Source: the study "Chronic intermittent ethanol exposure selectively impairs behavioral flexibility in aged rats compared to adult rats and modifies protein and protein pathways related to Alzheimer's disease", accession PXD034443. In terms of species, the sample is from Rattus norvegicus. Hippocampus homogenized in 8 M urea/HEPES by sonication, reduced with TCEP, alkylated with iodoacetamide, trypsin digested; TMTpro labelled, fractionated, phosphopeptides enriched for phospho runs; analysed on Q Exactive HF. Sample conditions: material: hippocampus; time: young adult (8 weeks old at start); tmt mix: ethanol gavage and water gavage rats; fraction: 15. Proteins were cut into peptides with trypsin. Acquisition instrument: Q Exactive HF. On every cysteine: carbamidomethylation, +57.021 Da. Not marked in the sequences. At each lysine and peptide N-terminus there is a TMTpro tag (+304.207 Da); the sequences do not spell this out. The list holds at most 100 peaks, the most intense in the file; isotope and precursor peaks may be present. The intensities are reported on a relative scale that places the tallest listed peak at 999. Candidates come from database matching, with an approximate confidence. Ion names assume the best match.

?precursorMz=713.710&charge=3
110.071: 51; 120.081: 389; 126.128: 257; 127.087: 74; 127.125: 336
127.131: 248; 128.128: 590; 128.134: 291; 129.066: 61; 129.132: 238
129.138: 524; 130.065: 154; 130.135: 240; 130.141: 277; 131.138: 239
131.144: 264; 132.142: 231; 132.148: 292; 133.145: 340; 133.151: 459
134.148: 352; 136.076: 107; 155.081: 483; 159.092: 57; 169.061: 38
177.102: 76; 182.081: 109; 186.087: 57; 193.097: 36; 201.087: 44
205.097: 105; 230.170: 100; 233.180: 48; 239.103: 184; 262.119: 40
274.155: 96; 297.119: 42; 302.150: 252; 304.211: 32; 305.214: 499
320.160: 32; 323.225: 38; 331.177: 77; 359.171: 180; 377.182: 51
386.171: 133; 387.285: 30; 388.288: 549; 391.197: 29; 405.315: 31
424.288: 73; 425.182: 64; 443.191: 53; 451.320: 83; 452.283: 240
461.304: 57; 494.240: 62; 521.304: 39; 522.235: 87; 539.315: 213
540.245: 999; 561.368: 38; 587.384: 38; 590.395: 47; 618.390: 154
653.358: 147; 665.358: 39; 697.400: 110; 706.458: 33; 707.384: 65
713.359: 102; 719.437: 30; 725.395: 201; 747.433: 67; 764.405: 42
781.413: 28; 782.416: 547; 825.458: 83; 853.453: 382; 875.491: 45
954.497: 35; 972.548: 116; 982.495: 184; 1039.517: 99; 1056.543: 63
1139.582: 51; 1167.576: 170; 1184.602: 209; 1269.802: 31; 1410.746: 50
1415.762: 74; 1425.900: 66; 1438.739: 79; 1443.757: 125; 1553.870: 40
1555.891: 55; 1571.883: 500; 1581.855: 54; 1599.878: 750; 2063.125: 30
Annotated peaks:
| m/z | ion |
|---|---|
| 120.081 | immonium F |
| 126.128 | tag reporter |
| 127.087 | PG-CO internal |
| 127.125 | tag reporter |
| 127.131 | tag reporter |
| 128.128 | tag reporter |
| 128.134 | tag reporter |
| 129.066 | GA internal |
| 129.132 | tag reporter |
| 129.138 | tag reporter |
| 130.135 | tag reporter |
| 130.141 | tag reporter |
| 131.138 | tag reporter |
| 131.144 | tag reporter |
| 132.142 | tag reporter |
| 132.148 | tag reporter |
| 133.145 | tag reporter |
| 133.151 | tag reporter |
| 134.148 | tag reporter |
| 136.076 | immonium Y |
| 155.081 | PG internal |
| 159.092 | immonium W |
| 177.102 | GF-CO internal |
| 182.081 | y1 |
| 186.087 | GQ internal |
| 201.087 | AE internal |
| 205.097 | GF internal |
| 239.103 | y2 |
| 262.119 | GFG internal |
| 302.150 | PGF internal |
| 305.214 | whole tag |
| 359.171 | PGFG internal |
| 386.171 | y3 |
| 424.288 | a1 |
| 425.182 | y4-H2O |
| 443.191 | y4 |
| 452.283 | b1 |
| 521.304 | b2-H2O |
| 539.315 | b2 |
| 540.245 | y5 |
| 561.368 | QK internal |
| 587.384 | KPG internal |
| 618.390 | GQK internal |
| 697.400 | a3 |
| 707.384 | b3-H2O |
| 725.395 | b3 |
| 747.433 | EGQK internal |
| 764.405 | b4-H2O |
| 782.416 | b4 |
| 825.458 | a5 |
| 853.453 | b5 |
| 954.497 | a6 |
| 972.548 | y6 |
| 982.495 | b6 |
| 1039.517 | b7 |
| 1139.582 | a8 |
| 1167.576 | b8 |
| 1571.883 | a9 |
| 1581.855 | b9-H2O |
| 1599.878 | b9 |
Candidates, best first: {"FSWGAEGQKPGFGY": "high"}
Mods: only the fixed ones
Molecular formula: C89[13C]14H145N19[15N]4O26
Monoisotopic mass: 2138.1082 Da
Bond coverage: 13 of 13
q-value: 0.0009
Species: Rattus norvegicus
Order taken from the database: none